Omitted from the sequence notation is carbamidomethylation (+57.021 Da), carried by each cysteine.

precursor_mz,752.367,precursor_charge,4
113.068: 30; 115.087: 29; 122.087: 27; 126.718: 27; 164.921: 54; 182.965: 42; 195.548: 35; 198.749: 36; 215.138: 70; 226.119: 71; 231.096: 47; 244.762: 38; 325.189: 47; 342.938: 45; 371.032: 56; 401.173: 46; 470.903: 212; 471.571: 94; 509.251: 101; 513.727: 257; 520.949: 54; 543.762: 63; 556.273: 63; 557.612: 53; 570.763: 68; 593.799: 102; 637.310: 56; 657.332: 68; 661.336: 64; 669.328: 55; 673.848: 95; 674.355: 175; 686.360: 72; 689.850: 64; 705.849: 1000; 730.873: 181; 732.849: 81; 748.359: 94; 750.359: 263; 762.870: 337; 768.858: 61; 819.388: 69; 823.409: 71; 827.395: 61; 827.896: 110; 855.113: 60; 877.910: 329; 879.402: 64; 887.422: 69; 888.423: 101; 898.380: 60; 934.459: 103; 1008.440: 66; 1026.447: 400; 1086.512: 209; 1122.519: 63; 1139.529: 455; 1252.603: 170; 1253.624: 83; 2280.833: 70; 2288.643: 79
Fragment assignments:
215.138,a2+
226.119,int PQ
231.096,int TE
325.189,int PQV
470.903,y12+++
513.727,b9++
543.762,y9++
657.332,y11++
661.336,int PQVAQH
673.848,y12-CH4SO++
686.360,y6-CH4SO+
705.849,y12++
730.873,y13-CH4SO++
732.849,b13-H2O++
750.359,y6+
762.870,y13++
827.395,y14++
827.896,y14++ iso1
877.910,y15++
887.422,y7+
934.459,y16++
1008.440,b9-H2O+
1026.447,b9+
1086.512,y9+
1139.529,b10+
1252.603,b11+
Peptide candidates: {"EIQHQSTSDLLTENPQVAQHPM[+15.9949]APYR": 0.90}
PTMs: oxidation on M22 | Chemical formula: C128H200N38O44S | Observed mass: 3005.439 Da | Residues the ladder does not order: E1-D9, Q16-V17, A18-Q19, P21-R26

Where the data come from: Species: Homo sapiens. Ions fragmented via HCD.